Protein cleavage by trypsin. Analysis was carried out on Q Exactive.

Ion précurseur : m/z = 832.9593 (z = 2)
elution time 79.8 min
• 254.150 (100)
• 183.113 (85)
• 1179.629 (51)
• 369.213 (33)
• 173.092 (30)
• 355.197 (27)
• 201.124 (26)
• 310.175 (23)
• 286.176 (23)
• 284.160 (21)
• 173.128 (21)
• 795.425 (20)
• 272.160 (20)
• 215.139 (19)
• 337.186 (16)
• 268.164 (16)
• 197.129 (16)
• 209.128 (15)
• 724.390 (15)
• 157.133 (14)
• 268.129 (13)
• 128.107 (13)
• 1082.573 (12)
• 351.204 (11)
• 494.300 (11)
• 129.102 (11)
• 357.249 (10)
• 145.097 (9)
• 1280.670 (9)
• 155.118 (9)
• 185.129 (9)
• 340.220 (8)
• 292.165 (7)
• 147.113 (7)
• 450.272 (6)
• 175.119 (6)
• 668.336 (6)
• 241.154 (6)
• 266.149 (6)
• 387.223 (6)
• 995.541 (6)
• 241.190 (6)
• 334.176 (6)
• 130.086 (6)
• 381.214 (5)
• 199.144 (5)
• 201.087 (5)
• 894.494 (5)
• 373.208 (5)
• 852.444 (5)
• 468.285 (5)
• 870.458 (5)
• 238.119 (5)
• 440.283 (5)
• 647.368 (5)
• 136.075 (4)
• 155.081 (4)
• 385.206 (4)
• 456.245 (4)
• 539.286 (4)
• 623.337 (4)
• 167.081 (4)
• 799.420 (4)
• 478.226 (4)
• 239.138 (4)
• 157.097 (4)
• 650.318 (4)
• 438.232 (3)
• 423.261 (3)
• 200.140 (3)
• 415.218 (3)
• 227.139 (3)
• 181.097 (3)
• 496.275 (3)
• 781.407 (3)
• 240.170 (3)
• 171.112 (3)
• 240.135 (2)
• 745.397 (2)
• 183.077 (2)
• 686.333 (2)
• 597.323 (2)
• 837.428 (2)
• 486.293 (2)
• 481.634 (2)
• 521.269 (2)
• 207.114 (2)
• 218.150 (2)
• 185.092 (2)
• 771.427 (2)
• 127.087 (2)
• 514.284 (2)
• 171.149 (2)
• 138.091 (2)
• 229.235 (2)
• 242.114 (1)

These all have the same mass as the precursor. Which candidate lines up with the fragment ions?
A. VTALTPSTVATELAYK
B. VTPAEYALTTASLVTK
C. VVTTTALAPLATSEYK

A, VTALTPSTVATELAYK. Tally of matched b and y ions: 16 for A, 3 for B and 3 for C.

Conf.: 0.99
Annotated peaks:
- 129.102: y1-H2O
- 130.086: y1-NH3
- 136.075: imm. Y
- 145.097: int TA-CO
- 147.113: y1
- 155.081: int TA-H2O
- 157.097: int PS-CO
- 157.133: int AL-CO
- 167.081: int PS-H2O
- 171.112: int VA
- 173.092: int TA
- 173.128: a2
- 183.113: b2-H2O
- 185.092: int PS
- 185.129: int AL
- 197.129: int LT-H2O
- 201.124: b2
- 215.139: int LT
- 254.150: b3-H2O
- 268.164: int TAL-H2O
- 272.160: b3
- 286.176: int TAL
- 292.165: y2-H2O
- 310.175: y2
- 373.208: int TVAT
- 381.214: y3
- 385.206: int PSTV
- 387.223: int TALT
- 415.218: int ATEL
- 456.245: int PSTVA
- 468.285: b5-H2O
- 486.293: b5
- 494.300: y4
- 623.337: y5
- 724.390: y6
- 771.427: b8
- 795.425: y7
- 894.494: y8
- 995.541: y9
- 1082.573: y10
- 1179.629: y11
- 1280.670: y12